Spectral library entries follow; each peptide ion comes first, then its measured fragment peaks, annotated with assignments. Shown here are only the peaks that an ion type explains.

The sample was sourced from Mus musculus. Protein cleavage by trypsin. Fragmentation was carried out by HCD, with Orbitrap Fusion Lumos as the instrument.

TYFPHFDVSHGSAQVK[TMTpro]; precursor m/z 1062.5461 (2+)
110.07 <28> "H immonium"
120.08 <18> "F immonium"
207.12 <37> "internal PH-CO"
235.12 <100> "internal PH"
237.12 <67> "a2"
265.12 <58> "b2"
305.21 <16> "whole tag"
382.19 <30> "internal FPH"
400.16 <20> "internal HFD"
451.32 <84> "y1"
497.21 <62> "internal PHFD"
550.39 <38> "y2"
596.28 <17> "internal PHFDV"
646.30 <16> "b5"
678.45 <24> "y3"
749.49 <20> "y4"
808.43 <15> "y12²⁺"
808.93 <19> "y12²⁺+i"
836.51 <20> "y5"
856.96 <19> "y13²⁺"
893.54 <61> "y6"
908.40 <16> "b7"
1030.60 <29> "y7"
1117.63 <34> "y8"
1216.70 <12> "y9"
Confidence: near certain

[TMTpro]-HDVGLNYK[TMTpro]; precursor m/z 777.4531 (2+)
305.22 <24> "whole tag"
414.28 <31> "a1"
442.28 <47> "b1"
451.32 <42> "y1"
557.30 <100> "b2"
614.38 <30> "y2"
628.37 <14> "a3"
656.37 <38> "b3"
713.39 <33> "b4"
728.43 <41> "y3"
768.45 <15> "precursor-H2O²⁺"
768.94 <27> "precursor-NH3²⁺"
798.48 <19> "a5"
826.47 <36> "b5"
841.52 <12> "y4"
898.53 <43> "y5"
940.52 <35> "b6"
997.60 <35> "y6"
1103.59 <20> "b7"
1112.63 <21> "y7"
Confidence: near certain